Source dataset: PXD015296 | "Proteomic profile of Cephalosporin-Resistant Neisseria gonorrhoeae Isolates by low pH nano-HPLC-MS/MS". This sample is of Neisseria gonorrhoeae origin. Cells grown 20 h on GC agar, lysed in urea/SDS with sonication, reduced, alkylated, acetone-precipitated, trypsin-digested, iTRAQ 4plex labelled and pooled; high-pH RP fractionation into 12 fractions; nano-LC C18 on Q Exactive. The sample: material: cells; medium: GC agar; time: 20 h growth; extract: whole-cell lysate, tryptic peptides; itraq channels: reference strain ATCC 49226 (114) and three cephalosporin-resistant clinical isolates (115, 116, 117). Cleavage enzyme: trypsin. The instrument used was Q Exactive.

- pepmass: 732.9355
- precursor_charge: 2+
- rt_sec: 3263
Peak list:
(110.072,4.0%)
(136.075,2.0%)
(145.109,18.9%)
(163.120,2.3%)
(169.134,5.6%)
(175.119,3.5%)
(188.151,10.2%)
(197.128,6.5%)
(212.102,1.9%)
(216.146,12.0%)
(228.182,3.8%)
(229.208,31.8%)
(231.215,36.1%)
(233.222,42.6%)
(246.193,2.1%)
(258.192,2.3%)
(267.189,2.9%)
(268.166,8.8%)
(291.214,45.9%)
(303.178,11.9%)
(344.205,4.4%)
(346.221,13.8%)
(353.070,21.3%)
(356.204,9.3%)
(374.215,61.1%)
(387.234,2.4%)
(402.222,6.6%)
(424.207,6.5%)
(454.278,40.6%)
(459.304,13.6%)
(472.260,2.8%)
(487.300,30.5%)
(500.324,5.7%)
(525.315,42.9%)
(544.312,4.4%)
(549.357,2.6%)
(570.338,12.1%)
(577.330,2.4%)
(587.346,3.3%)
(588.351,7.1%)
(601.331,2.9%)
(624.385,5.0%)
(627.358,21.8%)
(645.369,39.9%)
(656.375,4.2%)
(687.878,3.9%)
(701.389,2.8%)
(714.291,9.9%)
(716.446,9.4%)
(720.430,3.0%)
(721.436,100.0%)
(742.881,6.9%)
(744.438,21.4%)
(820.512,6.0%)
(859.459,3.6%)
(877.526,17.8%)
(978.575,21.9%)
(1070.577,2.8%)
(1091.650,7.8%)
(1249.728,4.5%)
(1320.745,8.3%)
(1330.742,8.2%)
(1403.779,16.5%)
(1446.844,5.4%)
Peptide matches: {"[iTRAQ4plex]-ASALTGVPVAYK[iTRAQ4plex]": "99%"}
Molecular formula: C62[13C]6H113N15[15N]2O18
Theoretical neutral mass: 1463.8591 Da
Precursor error: -1.8 ppm
Explained intensity: 69%
Protein: Glutamyl-tRNA(Gln) amidotransferase subunit A (gatA, Q5F8U8)
Species: Neisseria gonorrhoeae
Neutral mass: 1463.856 Da
Peak annotations: y1+ = 291.214, y2+ = 454.278, y3+ = 525.315, y4+ = 624.385, y5+ = 721.436, y6+ = 820.512, y7+ = 877.526, y8+ = 978.575, y9+ = 1091.650, y11+ = 1249.728, b1+ = 216.146, b2+ = 303.178, b3+ = 374.215, b4+ = 487.300, b5+ = 588.351, b6+ = 645.369, b7+ = 744.438, b3-H2O+ = 356.204, b5-H2O+ = 570.338, b6-H2O+ = 627.358, a1+ = 188.151, a3+ = 346.221, a4+ = 459.304, a7+ = 716.446, internal VP-CO = 169.134, internal VP = 197.128, internal PVA = 268.166, Y immonium = 136.075, whole tag = 145.109